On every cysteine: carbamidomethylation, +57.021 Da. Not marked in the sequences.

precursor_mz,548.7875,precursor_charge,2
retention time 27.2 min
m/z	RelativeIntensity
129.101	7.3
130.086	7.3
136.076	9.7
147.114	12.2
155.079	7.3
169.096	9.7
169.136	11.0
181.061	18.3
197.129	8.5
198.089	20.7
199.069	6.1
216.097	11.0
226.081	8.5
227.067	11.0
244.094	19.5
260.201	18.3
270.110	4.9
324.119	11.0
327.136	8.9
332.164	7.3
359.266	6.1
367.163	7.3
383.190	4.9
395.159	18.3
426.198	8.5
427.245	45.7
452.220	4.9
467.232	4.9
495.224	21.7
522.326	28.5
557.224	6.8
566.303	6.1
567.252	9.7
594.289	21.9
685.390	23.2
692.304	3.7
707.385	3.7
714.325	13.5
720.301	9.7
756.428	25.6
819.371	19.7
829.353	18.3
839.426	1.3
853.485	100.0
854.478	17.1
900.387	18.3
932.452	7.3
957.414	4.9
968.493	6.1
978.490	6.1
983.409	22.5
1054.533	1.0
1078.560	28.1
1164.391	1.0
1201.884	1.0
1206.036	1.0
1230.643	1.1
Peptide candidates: {"QDPAYYVLK": "firm, 99%"}
Mods: none; Molecular formula: C52H77N11O15; Theoretical neutral mass: 1095.5601 Da; Precursor error: +0.4 ppm; Bonds covered: 8 of 8; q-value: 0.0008; Species: Cicer arietinum; Stretches of unproven order: none
Peak assignments: 129.101 y1-H2O, 130.086 y1-NH3, 136.076 imm. Y, 147.114 y1, 169.096 internal PA, 216.097 a2, 226.081 b2-H2O, 227.067 b2-NH3, 244.094 b2, 260.201 y2, 324.119 b3-NH3, 327.136 internal YY, 332.164 internal PAY, 359.266 y3, 395.159 b4-NH3, 427.245 y7++, 495.224 internal PAYY, 522.326 y4, 557.224 b5-H2O, 594.289 internal PAYYV, 685.390 y5, 720.301 b6-H2O, 756.428 y6, 819.371 b7-H2O, 853.485 y7, 932.452 b8-H2O, 968.493 y8

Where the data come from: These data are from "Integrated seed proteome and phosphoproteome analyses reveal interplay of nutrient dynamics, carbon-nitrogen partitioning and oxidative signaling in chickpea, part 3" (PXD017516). The sample derives from Cicer arietinum. Digestion of the proteins employed trypsin. Tandem mass spectra were obtained on TripleTOF 6600.